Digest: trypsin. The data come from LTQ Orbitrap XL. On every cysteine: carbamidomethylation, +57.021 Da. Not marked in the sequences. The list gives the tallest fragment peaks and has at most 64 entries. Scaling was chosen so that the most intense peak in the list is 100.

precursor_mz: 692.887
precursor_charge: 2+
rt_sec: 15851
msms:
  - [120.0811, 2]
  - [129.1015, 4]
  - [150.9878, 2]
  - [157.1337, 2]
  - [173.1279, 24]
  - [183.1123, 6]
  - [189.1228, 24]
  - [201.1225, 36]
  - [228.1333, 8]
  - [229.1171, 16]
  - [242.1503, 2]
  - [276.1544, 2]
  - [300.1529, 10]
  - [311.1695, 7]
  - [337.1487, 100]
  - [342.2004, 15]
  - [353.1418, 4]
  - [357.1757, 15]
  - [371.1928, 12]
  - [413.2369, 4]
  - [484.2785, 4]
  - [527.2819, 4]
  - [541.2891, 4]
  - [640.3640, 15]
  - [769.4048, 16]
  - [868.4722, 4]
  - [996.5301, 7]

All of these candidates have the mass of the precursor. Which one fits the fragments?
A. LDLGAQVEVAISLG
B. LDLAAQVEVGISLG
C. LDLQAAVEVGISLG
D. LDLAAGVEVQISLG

Candidate D. Matching b and y ions: 5 for A, 7 for B, 6 for C and 10 for D.

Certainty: almost certain, 99%
Fragment matches: 201.1225 = a2 | 189.1228 = y2 | 769.4048 = b8 | 229.1171 = b2 | 357.1757 = int. EVQ | 342.2004 = b3 | 640.3640 = b7 | 371.1928 = int. DLAA | 300.1529 = int. DLA | 228.1333 = int. VQ | 996.5301 = b10 | 868.4722 = b9 | 484.2785 = b5 | 413.2369 = b4 | 276.1544 = y3 | 242.1503 = int. QI